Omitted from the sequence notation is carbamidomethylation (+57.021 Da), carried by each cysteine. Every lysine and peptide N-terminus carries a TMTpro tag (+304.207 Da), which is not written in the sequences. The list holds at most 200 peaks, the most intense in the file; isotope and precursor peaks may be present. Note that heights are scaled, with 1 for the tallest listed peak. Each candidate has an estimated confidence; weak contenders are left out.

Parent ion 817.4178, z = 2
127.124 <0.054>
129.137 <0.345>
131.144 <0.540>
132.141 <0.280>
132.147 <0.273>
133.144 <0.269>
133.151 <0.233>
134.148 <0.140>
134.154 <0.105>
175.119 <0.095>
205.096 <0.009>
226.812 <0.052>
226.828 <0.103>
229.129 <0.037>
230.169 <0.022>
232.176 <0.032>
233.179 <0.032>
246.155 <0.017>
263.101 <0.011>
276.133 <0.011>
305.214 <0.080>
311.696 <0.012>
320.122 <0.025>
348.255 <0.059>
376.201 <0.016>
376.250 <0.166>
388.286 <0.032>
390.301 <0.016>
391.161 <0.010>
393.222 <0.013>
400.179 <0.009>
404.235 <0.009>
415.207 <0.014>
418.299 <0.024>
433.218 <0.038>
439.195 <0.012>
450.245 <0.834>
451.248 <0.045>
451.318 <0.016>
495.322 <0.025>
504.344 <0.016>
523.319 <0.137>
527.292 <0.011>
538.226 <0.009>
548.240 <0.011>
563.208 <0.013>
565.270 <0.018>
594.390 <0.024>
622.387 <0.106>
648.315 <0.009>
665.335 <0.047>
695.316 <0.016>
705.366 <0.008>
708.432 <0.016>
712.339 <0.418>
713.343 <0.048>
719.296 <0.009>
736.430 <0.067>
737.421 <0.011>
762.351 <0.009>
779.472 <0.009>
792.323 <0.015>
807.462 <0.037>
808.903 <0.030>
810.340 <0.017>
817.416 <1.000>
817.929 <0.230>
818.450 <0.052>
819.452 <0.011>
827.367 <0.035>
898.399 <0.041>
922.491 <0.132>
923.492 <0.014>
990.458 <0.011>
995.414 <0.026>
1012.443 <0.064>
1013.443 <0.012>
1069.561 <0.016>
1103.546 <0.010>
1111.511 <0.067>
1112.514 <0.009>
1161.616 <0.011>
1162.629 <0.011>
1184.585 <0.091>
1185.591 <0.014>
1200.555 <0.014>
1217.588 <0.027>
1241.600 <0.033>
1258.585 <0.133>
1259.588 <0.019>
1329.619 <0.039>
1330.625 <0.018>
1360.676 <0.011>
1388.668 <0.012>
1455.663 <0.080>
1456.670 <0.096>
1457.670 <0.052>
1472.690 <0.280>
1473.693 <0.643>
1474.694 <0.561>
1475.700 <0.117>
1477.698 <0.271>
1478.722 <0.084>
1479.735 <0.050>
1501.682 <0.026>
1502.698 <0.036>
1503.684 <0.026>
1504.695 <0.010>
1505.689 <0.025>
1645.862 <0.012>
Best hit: AFVNADFDGFAR (99%)
Modifications: only the fixed ones
Calculated monoisotopic mass: 1632.8221 Da
Mass error: -0.6 ppm
Measured neutral mass: 1632.821 Da
Matched peaks:
- parent^2, 817.416
- y4, 450.245
- reporter ion, 131.144
- y6, 712.339
- reporter ion, 129.137
- reporter ion, 132.141
- reporter ion, 132.147
- reporter ion, 133.144
- reporter ion, 133.151
- b1, 376.250
- reporter ion, 134.148
- b2, 523.319
- y11, 1258.585
- b6, 922.491
- b3, 622.387
- reporter ion, 134.154
- y1, 175.119
- b8, 1184.585
- tag ion, 305.214
- b4, 736.430
- y10, 1111.511
- y9, 1012.443
- a1, 348.255
- reporter ion, 127.124
- y6 M+1, 713.343
- y4 M+1, 451.248
- y8, 898.399
- y4-17, 433.218
- y2-17, 229.129
- b5, 807.462
- y7, 827.367
- b9, 1241.600
- parent-17^2, 808.903
- y9-17, 995.414
- internal FDG, 320.122
- a2, 495.322
- a3, 594.390
- y11 M+1, 1259.588
- y5, 565.270
- y2, 246.155
- y7-17, 810.340
- y6-17, 695.316
- y3-17, 376.201
- a4, 708.432
- b7, 1069.561
- b8 M+1, 1185.591
- b6 M+1, 923.492
- y3, 393.222
- y9 M+1, 1013.443
- b10, 1388.668
- y5-17, 548.240
- internal GFA, 276.133
- internal DF, 263.101
- a10, 1360.676
- internal DGFA, 391.161
- internal VNAD, 400.179
- a5, 779.472
- internal GF, 205.096
- y10 M+1, 1112.514

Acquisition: Digestion of the proteins employed trypsin. The mass spectrometer used for acquisition was Orbitrap Fusion Lumos.